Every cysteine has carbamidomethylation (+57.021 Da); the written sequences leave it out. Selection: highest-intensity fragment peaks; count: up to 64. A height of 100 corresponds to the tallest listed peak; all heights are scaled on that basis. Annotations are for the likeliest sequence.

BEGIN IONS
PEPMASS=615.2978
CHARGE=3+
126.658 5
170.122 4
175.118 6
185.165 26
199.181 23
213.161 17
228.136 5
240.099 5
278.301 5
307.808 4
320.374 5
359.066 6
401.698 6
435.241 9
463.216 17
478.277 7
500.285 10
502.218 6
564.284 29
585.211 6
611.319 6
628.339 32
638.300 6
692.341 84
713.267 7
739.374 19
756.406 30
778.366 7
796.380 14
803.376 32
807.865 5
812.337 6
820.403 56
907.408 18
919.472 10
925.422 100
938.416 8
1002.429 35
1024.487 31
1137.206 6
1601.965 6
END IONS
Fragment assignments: y1 +R (175.118) | y3 +M[+15.9949]L (435.241) | y4 +E (564.284) | y5 +Q (692.341) | y6 +Q (820.403) | y7 +V (919.472) | b2 +IV (213.161) | b4 +QH (478.277) | b5 +C (638.300) | b7 +GT (796.380) | b8 +E (925.422) | b8(2+) (463.216) | b9 +V (1024.487) | y4-CH4SO (500.285) | y5-CH4SO (628.339) | y6-CH4SO (756.406) | y6-NH3 (803.376) | y6-H2O(2+) (401.698) | y13-NH3(2+) (807.865) | b7-H2O (778.366) | b8-H2O (907.408) | a2 (185.165) | internal VQ (228.136)
Proposed peptide: IVQHCGTEVQQEM[+15.9949]LR (very high, 99%)
Molecular formula: C75H126N24O26S2
Calculated mass: 1842.8717 Da
Precursor mass error: -0.0 ppm
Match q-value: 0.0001
Neutral mass: 1842.872 Da

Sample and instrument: Species listed for the study: Spodoptera frugiperda and Trichoplusia ni. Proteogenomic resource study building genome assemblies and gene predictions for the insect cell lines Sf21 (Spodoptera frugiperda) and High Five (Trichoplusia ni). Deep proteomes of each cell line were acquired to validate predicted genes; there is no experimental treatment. Proteolytic enzyme: trypsin. Fragments with a clear isotope pattern were recalculated as singly charged ions.